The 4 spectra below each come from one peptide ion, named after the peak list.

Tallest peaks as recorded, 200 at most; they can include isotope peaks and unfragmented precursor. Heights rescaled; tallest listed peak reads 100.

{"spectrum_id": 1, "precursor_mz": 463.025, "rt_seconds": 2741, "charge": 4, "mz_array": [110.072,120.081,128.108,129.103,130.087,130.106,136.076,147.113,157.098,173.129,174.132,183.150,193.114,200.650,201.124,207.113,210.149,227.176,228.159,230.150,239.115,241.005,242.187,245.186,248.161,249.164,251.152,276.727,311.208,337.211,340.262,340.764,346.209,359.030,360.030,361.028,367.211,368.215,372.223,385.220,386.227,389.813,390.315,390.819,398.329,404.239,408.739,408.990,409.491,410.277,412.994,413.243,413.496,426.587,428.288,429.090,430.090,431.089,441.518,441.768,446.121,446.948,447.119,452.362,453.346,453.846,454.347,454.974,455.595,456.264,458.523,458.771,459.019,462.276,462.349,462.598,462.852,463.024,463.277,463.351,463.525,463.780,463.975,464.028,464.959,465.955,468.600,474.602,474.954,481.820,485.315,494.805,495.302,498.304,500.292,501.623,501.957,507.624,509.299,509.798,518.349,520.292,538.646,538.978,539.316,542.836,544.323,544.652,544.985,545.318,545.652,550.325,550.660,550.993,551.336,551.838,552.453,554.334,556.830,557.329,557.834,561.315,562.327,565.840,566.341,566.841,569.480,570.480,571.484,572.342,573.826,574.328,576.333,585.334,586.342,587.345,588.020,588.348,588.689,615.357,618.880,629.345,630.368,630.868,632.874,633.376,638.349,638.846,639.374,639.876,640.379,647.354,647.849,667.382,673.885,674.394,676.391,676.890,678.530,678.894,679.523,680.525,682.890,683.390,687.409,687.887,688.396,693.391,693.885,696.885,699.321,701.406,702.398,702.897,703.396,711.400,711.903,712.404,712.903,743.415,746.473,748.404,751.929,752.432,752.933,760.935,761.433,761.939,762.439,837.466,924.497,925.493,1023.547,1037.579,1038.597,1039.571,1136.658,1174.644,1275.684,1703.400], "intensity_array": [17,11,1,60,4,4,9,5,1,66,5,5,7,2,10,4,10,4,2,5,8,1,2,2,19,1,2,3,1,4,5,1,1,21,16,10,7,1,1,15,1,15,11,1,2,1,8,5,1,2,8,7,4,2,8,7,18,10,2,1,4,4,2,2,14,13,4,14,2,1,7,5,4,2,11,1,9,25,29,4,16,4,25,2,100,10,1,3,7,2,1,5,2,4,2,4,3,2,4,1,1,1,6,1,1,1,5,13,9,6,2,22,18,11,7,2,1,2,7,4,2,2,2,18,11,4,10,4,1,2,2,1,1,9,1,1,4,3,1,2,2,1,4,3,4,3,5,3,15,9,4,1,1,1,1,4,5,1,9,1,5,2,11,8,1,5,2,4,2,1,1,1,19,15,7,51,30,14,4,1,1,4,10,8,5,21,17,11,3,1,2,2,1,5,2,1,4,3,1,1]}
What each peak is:
m/z 173.129: a_2+
m/z 129.103: y_1-H2O+
m/z 711.400: y_12++
m/z 711.903: y_12++ isotope
m/z 463.277: prec++++ isotope
m/z 463.024: prec++++
m/z 550.325: y_14+++
m/z 760.935: y_13++
m/z 248.161: y_2+
m/z 702.398: y_12-H2O++
m/z 565.840: y_9++
m/z 550.660: y_14+++ isotope
m/z 761.433: y_13++ isotope
m/z 110.072: imm. H
m/z 463.525: prec++++ 2nd isotope
m/z 639.374: y_10++
m/z 702.897: y_12-H2O++ isotope
m/z 385.220: y_3+
m/z 712.404: y_12++ 2nd isotope
m/z 550.993: y_14+++ 2nd isotope
m/z 566.341: y_9++ isotope
m/z 682.890: y_11++
m/z 120.081: imm. F
m/z 761.939: y_13++ 2nd isotope
m/z 751.929: y_13-H2O++
m/z 201.124: b_2+
m/z 136.076: imm. Y
m/z 585.334: y_5+
m/z 639.876: y_10++ isotope
m/z 412.994: y_14++++
m/z 239.115: int(HT)
m/z 683.390: y_11++ isotope
m/z 428.288: b_4+
m/z 752.432: y_13-H2O++ isotope
m/z 458.523: prec-H2O++++
m/z 703.396: y_12-H2O++ 2nd isotope
m/z 413.243: y_14++++ isotope
m/z 367.211: y_3-H2O+
m/z 193.114: y_3++
m/z 556.830: y_9-H2O++
m/z 174.132: a_2+ isotope
m/z 458.771: prec-NH3++++
m/z 494.805: b_9++
m/z 147.113: y_1+
m/z 752.933: y_13-H2O++ 2nd isotope
m/z 676.391: b_12++
m/z 230.150: y_2-H2O+
m/z 640.379: y_10++ 2nd isotope
m/z 509.299: y_8++
m/z 566.841: y_9++ 2nd isotope
m/z 498.304: y_4+
m/z 588.020: y_15+++
m/z 130.106: y_1-H2O+ isotope
m/z 130.087: y_1-NH3+
m/z 413.496: y_14++++ 2nd isotope
m/z 632.874: b_11++
m/z 712.903: y_12++ 3rd isotope
m/z 557.329: y_9-H2O++ isotope
m/z 630.368: y_10-H2O++
m/z 748.404: y_6+
m/z 463.780: prec++++ 3rd isotope
m/z 459.019: prec-NH3++++ isotope
m/z 762.439: y_13++ 3rd isotope
m/z 630.868: y_10-H2O++ isotope
m/z 633.376: b_11++ isotope
m/z 474.602: y_12+++
m/z 507.624: y_13+++
m/z 554.334: b_6-H2O+
m/z 426.587: y_10+++
m/z 242.187: int(LK)
m/z 500.292: y_8-H2O++
m/z 572.342: b_6+
m/z 557.834: y_9-H2O++ 2nd isotope
m/z 455.595: y_11+++
m/z 251.152: int(LH)
m/z 410.277: b_4-H2O+
m/z 586.342: y_5+ isotope
m/z 701.406: b_7-H2O+
m/z 667.382: b_12-H2O++
m/z 386.227: y_3+ isotope
m/z 249.164: y_2+ isotope
m/z 368.215: y_3-H2O+ isotope
m/z 673.885: y_11-H2O++
m/z 311.208: b_3-H2O+
m/z 157.098: int(VG)
m/z 372.223: int(KVGS)
m/z 509.798: y_8++ isotope
m/z 676.890: b_12++ isotope
m/z 520.292: int(RIYS)
m/z 542.836: b_10-NH3++
Best match: SLKVGSFLRIYSLHTK (confidence 99%)

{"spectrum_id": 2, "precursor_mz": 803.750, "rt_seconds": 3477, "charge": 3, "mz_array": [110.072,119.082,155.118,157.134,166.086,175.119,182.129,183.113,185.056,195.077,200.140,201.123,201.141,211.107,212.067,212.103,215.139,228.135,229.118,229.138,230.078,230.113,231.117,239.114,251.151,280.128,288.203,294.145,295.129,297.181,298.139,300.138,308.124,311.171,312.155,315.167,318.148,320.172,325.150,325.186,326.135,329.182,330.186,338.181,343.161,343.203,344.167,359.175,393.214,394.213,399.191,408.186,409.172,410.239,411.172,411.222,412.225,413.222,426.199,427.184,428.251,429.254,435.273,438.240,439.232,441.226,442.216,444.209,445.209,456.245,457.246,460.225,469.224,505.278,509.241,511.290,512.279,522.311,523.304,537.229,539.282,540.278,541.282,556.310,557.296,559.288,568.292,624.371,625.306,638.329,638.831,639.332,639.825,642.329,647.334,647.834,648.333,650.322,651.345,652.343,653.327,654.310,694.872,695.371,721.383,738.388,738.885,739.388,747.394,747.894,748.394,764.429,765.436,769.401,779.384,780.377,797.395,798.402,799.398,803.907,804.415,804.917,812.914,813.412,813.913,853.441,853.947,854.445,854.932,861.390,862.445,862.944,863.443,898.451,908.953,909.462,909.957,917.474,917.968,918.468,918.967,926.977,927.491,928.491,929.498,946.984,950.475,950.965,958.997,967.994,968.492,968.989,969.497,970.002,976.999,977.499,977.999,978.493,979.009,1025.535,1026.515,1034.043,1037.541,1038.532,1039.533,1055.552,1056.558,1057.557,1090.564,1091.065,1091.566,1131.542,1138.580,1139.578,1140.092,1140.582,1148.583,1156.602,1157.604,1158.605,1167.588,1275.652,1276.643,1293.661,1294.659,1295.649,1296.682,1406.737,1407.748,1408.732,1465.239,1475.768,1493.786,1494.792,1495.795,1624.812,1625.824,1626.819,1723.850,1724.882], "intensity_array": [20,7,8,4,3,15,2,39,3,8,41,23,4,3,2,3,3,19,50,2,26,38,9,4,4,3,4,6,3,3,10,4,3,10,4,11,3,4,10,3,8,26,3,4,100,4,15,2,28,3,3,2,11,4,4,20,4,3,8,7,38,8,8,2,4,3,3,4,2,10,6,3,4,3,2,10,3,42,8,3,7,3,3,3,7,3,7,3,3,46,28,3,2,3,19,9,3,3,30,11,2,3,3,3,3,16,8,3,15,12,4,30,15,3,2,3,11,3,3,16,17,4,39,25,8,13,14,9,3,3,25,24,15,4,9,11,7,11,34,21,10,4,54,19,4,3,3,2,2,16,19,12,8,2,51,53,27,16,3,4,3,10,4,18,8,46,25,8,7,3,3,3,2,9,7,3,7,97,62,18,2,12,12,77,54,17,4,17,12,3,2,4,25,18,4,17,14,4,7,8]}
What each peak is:
m/z 343.161: b_3+
m/z 1156.602: y_9+
m/z 1293.661: y_10+
m/z 1157.604: y_9+ isotope
m/z 1294.659: y_10+ isotope
m/z 927.491: y_7+
m/z 977.499: y_16++ isotope
m/z 976.999: y_16++
m/z 229.118: b_2+
m/z 638.329: y_10-H2O++
m/z 1055.552: y_8+
m/z 200.140: int(NI-CO)
m/z 812.914: y_13++
m/z 428.251: a_4+
m/z 230.113: int(TQ)
m/z 917.968: y_15-NH3++
m/z 651.345: y_5+
m/z 764.429: y_6+
m/z 638.831: y_10-H2O++ isotope
m/z 977.999: y_16++ 2nd isotope
m/z 329.182: int(NIT)
m/z 230.078: int(DN)
m/z 862.445: y_14++
m/z 1056.558: y_8+ isotope
m/z 1493.786: y_12+
m/z 813.412: y_13++ isotope
m/z 862.944: y_14++ isotope
m/z 201.123: a_2+
m/z 918.468: y_15-NH3++ isotope
m/z 110.072: imm. H
m/z 968.492: y_16-H2O++ isotope
m/z 928.491: y_7+ isotope
m/z 647.334: y_10++
m/z 228.135: int(NI)
m/z 1494.792: y_12+ isotope
m/z 1158.605: y_9+ 2nd isotope
m/z 1038.532: y_8-NH3+
m/z 1406.737: y_11+
m/z 1624.812: y_13+
m/z 738.388: y_12-H2O++
m/z 967.994: y_16-H2O++
m/z 978.493: y_16++ 3rd isotope
m/z 747.394: y_12++
m/z 175.119: y_1+
m/z 765.436: y_6+ isotope
m/z 344.167: b_3+ isotope
m/z 863.443: y_14++ 2nd isotope
m/z 853.947: y_14-H2O++ isotope
m/z 1625.824: y_13+ isotope
m/z 853.441: y_14-H2O++
m/z 1407.748: y_11+ isotope
m/z 1275.652: y_10-H2O+
m/z 968.989: y_16-H2O++ 2nd isotope
m/z 747.894: y_12++ isotope
m/z 652.343: y_5+ isotope
m/z 917.474: y_15-H2O++
m/z 315.167: a_3+
m/z 325.150: b_3-H2O+
m/z 918.967: y_15-NH3++ 2nd isotope
m/z 456.245: b_4+
m/z 311.171: int(NIT-H2O)
m/z 854.445: y_14-H2O++ 2nd isotope
m/z 647.834: y_10++ isotope
m/z 1139.578: y_9-NH3+
m/z 231.117: int(VM)
m/z 326.135: b_3-NH3+
m/z 969.497: y_16-H2O++ 3rd isotope
m/z 429.254: a_4+ isotope
m/z 435.273: y_3+
m/z 738.885: y_12-H2O++ isotope
m/z 1057.557: y_8+ 2nd isotope
m/z 1039.533: y_8-NH3+ isotope
m/z 813.913: y_13++ 2nd isotope
m/z 1090.564: y_18++
m/z 557.296: b_5+
m/z 539.282: b_5-H2O+
m/z 457.246: b_4+ isotope
m/z 201.141: int(NI-CO) isotope
m/z 288.203: y_2+
m/z 338.181: int(SLH)
m/z 251.151: int(LH)
m/z 1495.795: y_12+ 2nd isotope
m/z 239.114: int(HT)
m/z 469.224: int(MSLH)
m/z 1037.541: y_8-H2O+
m/z 1626.819: y_13+ 2nd isotope
m/z 300.138: int(VMS-H2O)
m/z 320.172: int(SLH-H2O)
m/z 929.498: y_7+ 2nd isotope
m/z 748.394: y_12++ 2nd isotope
m/z 1475.768: y_12-H2O+
m/z 444.209: int(DNIT)
m/z 439.232: int(SLHT)
m/z 460.225: int(TQVM)
m/z 212.103: int(TQ-H2O)
m/z 330.186: int(NIT) isotope
m/z 639.332: y_10-H2O++ 2nd isotope
m/z 648.333: y_10++ 2nd isotope
m/z 211.107: b_2-H2O+
m/z 318.148: int(VMS)
m/z 1091.566: y_18++ 2nd isotope
m/z 695.371: y_11-H2O++ isotope
m/z 694.872: y_11-H2O++
m/z 739.388: y_12-H2O++ 2nd isotope
m/z 505.278: y_4-NH3+
m/z 1091.065: y_18++ isotope
m/z 215.139: int(IT)
m/z 1140.582: y_9-NH3+ isotope
m/z 438.240: b_4-H2O+
m/z 1138.580: y_9-H2O+
m/z 359.175: int(QVM)
m/z 229.138: int(NI) isotope
Best match: LDNITQVMSLHTQYLESFLR via the M+1 peak (confidence 90%)

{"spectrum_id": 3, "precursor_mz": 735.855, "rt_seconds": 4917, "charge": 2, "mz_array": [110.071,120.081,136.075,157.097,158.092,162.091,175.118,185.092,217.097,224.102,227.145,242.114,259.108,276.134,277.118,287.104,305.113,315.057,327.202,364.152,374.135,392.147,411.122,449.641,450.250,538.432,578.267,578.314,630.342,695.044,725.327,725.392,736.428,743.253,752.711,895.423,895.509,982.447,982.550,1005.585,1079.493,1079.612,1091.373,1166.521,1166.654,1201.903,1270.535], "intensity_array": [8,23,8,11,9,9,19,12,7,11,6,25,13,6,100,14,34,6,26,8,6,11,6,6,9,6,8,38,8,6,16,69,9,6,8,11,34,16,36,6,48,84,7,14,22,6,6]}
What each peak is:
m/z 277.118: a_2+
m/z 578.314: y_5+
m/z 305.113: b_2+
m/z 242.114: int(PSG)
m/z 120.081: imm. F
m/z 175.118: y_1+
m/z 287.104: b_2-H2O+
m/z 392.147: b_3+
m/z 224.102: int(PSG-H2O)
m/z 450.250: y_3+
m/z 158.092: y_1-NH3+
m/z 364.152: a_3+
m/z 374.135: b_3-H2O+
m/z 276.134: int(FGA)
Best match: (+42.01)-DFSPSGIFGAFQR (confidence 90%)

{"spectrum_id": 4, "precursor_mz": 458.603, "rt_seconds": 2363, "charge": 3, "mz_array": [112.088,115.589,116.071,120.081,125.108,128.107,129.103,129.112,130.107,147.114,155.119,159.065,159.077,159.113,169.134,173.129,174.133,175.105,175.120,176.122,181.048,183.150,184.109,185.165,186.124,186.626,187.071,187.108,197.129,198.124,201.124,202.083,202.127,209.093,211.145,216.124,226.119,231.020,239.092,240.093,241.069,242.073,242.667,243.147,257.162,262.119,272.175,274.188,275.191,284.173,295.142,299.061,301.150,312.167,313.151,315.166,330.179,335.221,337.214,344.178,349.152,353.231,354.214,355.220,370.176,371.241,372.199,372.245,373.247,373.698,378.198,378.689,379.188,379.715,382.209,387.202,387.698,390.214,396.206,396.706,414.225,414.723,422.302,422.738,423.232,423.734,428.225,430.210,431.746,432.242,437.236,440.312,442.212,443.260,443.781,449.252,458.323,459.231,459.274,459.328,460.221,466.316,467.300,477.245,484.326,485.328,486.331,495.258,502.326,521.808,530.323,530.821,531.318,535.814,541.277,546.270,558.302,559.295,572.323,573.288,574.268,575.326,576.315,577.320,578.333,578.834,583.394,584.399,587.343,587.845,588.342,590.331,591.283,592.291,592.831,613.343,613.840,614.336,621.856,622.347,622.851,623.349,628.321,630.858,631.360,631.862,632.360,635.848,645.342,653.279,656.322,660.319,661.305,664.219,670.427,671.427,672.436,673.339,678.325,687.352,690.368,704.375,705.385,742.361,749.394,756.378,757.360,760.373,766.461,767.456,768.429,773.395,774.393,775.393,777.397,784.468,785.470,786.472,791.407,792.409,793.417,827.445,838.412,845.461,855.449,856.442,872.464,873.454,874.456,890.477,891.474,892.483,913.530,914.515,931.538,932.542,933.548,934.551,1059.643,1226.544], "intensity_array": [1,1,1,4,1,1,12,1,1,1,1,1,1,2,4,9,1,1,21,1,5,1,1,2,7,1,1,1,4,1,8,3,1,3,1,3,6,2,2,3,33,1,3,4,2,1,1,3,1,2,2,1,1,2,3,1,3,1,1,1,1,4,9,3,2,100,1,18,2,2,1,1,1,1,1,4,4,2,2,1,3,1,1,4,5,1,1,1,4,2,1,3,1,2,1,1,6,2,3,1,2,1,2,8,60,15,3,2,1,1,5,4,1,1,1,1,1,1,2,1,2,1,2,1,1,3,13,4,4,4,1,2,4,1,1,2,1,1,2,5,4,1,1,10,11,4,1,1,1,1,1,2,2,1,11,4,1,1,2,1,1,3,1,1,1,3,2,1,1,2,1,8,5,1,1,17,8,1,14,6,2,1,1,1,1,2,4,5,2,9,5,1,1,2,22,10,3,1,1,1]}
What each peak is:
m/z 371.241: y_3+
m/z 484.326: y_4+
m/z 931.538: y_8+
m/z 175.120: y_1+
m/z 372.245: y_3+ isotope
m/z 784.468: y_7+
m/z 485.328: y_4+ isotope
m/z 791.407: b_7+
m/z 583.394: y_5+
m/z 631.360: y_11++ isotope
m/z 670.427: y_6+
m/z 630.858: y_11++
m/z 932.542: y_8+ isotope
m/z 890.477: b_8+
m/z 173.129: a_2+
m/z 354.214: y_3-NH3+
m/z 773.395: b_7-H2O+
m/z 785.470: y_7+ isotope
m/z 477.245: int(SNKF)
m/z 201.124: b_2+
m/z 186.124: y_3++
m/z 792.409: b_7+ isotope
m/z 873.454: b_8-NH3+
m/z 774.393: b_7-H2O+ isotope
m/z 622.347: y_11-NH3++
m/z 891.474: b_8+ isotope
m/z 530.323: y_9++
m/z 387.698: b_7-NH3++
m/z 587.343: y_10++
m/z 197.129: int(PV)
m/z 243.147: int(NK)
m/z 587.845: y_10++ isotope
m/z 353.231: y_3-H2O+
m/z 631.862: y_11++ 2nd isotope
m/z 671.427: y_6+ isotope
m/z 120.081: imm. F
m/z 387.202: b_7-H2O++
m/z 622.851: y_11-NH3++ isotope
m/z 169.134: int(PV-CO)
m/z 584.399: y_5+ isotope
m/z 872.464: b_8-H2O+
m/z 530.821: y_9++ isotope
m/z 578.834: y_10-NH3++
m/z 330.179: int(SNK)
m/z 486.331: y_4+ 2nd isotope
m/z 274.188: y_2+
m/z 704.375: b_6+
m/z 202.083: int(SN)
m/z 242.667: y_4++
m/z 933.548: y_8+ 2nd isotope
m/z 355.220: y_3-NH3+ isotope
m/z 590.331: b_5+
m/z 793.417: b_7+ 2nd isotope
m/z 914.515: y_8-NH3+
m/z 467.300: y_4-NH3+
m/z 257.162: y_2-NH3+
m/z 159.113: int(SV-CO)
m/z 373.247: y_3+ 2nd isotope
m/z 874.456: b_8-NH3+ isotope
m/z 312.167: int(SNK-H2O)
m/z 396.206: b_7++
m/z 621.856: y_11-H2O++
m/z 390.214: int(NKF)
m/z 572.323: b_5-H2O+
m/z 443.260: b_4+
m/z 766.461: y_7-H2O+
m/z 775.393: b_7-H2O+ 2nd isotope
m/z 687.352: b_6-NH3+
m/z 913.530: y_8-H2O+
m/z 176.122: y_1+ isotope
m/z 262.119: int(FN)
m/z 521.808: y_9-NH3++
m/z 672.436: y_6+ 2nd isotope
m/z 786.472: y_7+ 2nd isotope
m/z 892.483: b_8+ 2nd isotope
m/z 705.385: b_6+ isotope
m/z 588.342: y_10++ 2nd isotope
m/z 632.360: y_11++ 3rd isotope
m/z 186.626: y_3++ isotope
m/z 349.152: int(FNS)
m/z 202.127: b_2+ isotope
m/z 187.108: int(SV)
m/z 396.706: b_7++ isotope
m/z 466.316: y_4-H2O+
m/z 1059.643: y_9+
m/z 934.551: y_8+ 3rd isotope
m/z 174.133: a_2+ isotope
m/z 315.166: b_3+
m/z 301.150: int(NSV)
m/z 183.150: int(IP-CO)
m/z 275.191: y_2+ isotope
m/z 623.349: y_11-NH3++ 2nd isotope
m/z 344.178: b_6-NH3++
m/z 578.333: y_10-H2O++
m/z 112.088: imm. R-NH3
m/z 211.145: int(IP)
Best match: LSNKFNSVIPVR (confidence 99%)

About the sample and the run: Sample source (organism): Homo sapiens. Cleavage enzyme: trypsin. Fragmented by HCD.